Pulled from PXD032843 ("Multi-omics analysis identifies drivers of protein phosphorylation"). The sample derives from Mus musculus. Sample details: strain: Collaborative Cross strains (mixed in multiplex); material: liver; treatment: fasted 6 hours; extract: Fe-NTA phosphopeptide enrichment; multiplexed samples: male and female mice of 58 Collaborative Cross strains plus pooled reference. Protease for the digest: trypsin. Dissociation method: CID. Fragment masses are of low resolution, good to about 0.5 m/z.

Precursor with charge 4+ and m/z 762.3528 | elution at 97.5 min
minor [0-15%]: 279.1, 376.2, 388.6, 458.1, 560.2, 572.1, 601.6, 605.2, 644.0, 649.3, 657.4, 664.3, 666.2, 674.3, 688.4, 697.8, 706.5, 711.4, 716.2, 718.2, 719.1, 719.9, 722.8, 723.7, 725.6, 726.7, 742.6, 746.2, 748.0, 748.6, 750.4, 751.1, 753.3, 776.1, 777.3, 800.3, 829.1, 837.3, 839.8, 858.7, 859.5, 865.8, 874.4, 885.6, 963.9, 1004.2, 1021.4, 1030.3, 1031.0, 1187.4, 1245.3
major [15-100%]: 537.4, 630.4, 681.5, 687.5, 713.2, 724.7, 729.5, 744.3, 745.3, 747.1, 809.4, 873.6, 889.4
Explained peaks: 376.2: y1 +K[TMT6plex] | 560.2: y3 +PS | 716.2: y4 +R | 630.4: y9++ | 809.4: y12++ +END | 681.5: y15+++ +S[Phospho]EE | 458.1: b2 +[TMT6plex]-DL | 605.2: b3 +F | 719.1: b4 +N | 776.1: b5 +G | 889.4: b6 +L | 800.3: y12-H2O++ | 1030.3: y16-H3PO4++ | 537.4: y7++ or b8-H3PO4++ | 601.6: y8++ or b9-H3PO4++ | 873.6: y13++ or b14-H3PO4++ | 777.3: b5 M+1
Peptide call: [TMT6plex]-DLFNGLDS[Phospho]EEENDGEEEVRPSK[TMT6plex]
Assignment confidence: almost certain
Modified residues: a TMT 6/10/11-plex tag on the N-terminus, phosphorylation on S8 and a TMT 6/10/11-plex tag on K22
Elemental formula: C119[13C]8H199N30[15N]2O52P
Calculated mass: 3045.3858 Da
Share of listed intensity explained: 32%
Taxon: Mus musculus
Neutral mass: 3045.382 Da
Order not shown by the fragments: D1-L2, S8-E10, E11-D13, G14-V18, P20-S21